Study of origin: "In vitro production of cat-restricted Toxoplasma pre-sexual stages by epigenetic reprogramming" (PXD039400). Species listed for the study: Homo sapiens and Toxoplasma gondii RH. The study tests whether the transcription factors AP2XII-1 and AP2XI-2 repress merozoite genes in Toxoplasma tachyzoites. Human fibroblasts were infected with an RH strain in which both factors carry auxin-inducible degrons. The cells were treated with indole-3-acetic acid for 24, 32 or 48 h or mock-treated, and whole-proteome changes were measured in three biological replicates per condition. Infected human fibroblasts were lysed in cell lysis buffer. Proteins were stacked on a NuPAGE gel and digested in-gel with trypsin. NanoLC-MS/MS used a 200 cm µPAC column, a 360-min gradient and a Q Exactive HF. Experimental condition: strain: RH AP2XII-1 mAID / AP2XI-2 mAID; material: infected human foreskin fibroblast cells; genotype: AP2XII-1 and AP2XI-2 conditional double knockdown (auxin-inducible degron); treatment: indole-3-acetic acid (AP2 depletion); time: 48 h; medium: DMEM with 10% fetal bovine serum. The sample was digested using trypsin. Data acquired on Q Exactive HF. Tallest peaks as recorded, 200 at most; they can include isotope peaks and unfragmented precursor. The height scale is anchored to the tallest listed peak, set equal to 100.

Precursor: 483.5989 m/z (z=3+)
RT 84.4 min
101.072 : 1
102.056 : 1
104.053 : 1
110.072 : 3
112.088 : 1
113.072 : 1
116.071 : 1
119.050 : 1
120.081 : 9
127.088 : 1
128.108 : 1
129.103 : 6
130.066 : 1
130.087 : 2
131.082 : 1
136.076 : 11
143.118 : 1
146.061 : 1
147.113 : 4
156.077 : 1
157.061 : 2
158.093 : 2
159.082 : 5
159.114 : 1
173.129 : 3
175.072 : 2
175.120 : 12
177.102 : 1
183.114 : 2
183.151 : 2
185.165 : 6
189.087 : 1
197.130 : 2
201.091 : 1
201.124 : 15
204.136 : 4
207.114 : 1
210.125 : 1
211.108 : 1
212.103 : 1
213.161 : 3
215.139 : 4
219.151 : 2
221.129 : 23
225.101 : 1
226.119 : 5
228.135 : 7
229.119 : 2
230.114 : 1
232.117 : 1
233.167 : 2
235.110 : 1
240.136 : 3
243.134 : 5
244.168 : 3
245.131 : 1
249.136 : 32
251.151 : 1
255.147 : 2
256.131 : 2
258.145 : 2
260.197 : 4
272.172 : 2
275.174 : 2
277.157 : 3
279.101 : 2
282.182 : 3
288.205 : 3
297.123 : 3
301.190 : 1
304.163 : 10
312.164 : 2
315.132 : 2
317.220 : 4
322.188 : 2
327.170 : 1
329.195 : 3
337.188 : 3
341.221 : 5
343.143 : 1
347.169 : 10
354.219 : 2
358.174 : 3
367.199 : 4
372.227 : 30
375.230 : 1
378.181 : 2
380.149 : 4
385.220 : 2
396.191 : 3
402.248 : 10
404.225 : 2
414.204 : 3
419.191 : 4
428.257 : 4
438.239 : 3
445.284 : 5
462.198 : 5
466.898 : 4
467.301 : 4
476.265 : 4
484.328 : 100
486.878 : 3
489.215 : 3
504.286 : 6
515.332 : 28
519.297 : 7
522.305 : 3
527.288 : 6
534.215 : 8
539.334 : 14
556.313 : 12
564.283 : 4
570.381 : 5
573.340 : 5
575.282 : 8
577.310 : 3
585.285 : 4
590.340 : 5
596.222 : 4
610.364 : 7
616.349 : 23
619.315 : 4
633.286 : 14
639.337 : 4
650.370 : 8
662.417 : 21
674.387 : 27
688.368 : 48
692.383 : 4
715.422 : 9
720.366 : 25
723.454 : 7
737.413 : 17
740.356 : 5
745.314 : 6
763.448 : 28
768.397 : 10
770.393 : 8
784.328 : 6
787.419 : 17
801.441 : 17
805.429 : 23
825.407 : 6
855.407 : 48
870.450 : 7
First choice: LVSASSVMTQQLGK
Posterior probability: 90%
Modified residues: none | Elemental formula: C61H109N17O21S | Backbone bonds with an ion: 8 of 13 | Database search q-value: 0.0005 | Taxon: Toxoplasma gondii | Precursor neutral mass: 1447.775 Da | Order not shown by the fragments: L1-V2, S3-V7
Peak labels:
101.07	imm(Q)
104.05	imm(M)
129.10	y1-H2O
130.09	y1-NH3
147.11	y1
159.11	y3++
185.17	a2
204.14	y2
213.16	b2
282.18	b3-H2O
317.22	y3
428.26	y4-NH3
445.28	y4
527.29	b6-H2O
556.31	y5-NH3
573.34	y5
674.39	y6
787.42	y7-H2O
805.43	y7